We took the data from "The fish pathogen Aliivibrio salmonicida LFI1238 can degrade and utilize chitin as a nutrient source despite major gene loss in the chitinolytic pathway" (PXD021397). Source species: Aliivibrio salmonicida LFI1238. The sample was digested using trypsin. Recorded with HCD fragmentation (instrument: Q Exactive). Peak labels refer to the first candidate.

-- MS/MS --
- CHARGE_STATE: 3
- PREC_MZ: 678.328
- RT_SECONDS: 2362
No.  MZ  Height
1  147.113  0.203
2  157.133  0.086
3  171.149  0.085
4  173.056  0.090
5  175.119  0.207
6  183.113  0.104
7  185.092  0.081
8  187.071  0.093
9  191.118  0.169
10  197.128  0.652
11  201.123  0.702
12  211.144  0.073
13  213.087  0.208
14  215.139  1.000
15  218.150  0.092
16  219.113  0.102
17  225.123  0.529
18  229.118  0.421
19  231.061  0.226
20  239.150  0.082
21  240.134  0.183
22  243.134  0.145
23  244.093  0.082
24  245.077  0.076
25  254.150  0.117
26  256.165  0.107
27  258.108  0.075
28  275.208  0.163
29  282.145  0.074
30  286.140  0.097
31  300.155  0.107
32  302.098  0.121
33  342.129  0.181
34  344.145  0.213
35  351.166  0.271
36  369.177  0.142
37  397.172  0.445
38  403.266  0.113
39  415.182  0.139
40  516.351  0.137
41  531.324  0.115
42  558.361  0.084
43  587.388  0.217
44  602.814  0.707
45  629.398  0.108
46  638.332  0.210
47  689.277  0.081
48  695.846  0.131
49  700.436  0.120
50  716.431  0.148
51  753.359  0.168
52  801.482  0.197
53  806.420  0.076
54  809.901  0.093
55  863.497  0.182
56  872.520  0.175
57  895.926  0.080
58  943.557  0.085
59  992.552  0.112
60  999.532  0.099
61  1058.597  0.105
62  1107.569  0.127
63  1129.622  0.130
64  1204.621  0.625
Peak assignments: 147.113 [y1+] | 173.056 [internal-GD] | 185.092 [internal-PD-CO] | 187.071 [internal-DA] | 201.123 [internal-DL-CO] | 213.087 [internal-PD] | 215.139 [a2+] | 225.123 [b2-H2O+] | 229.118 [internal-DL] | 231.061 [internal-DD] | 243.134 [b2+] | 245.077 [internal-DE] | 275.208 [y2+] | 282.145 [b3-H2O+] | 286.140 [internal-LGD] | 300.155 [b3+] | 302.098 [internal-DDA] | 342.129 [internal-PDE] | 344.145 [internal-DLD] | 397.172 [b4-H2O+] | 403.266 [y3+] | 415.182 [b4+] | 516.351 [y4+] | 587.388 [y5+] | 602.814 [y10++] | 638.332 [y11++] | 689.277 [internal-PDEFEA] | 695.846 [y12++] | 716.431 [y6+] | 753.359 [y13++] | 809.901 [y14++] | 863.497 [y7+] | 895.926 [y16++] | 1107.569 [y9+] | 1204.621 [y10+]
Candidates: {"ELGDLDDAPDEFEALQKK": "confident, 99%"}
Modifications: none
Formula: C88H137N21O34
Theoretical neutral mass: 2031.9637 Da
Bonds covered: 15 of 17
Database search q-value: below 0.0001
Protein match: Lon protease (lon, B6EHK6)
Residues: 239-256
Residues whose order the peaks leave open: E1-L2, D10-E11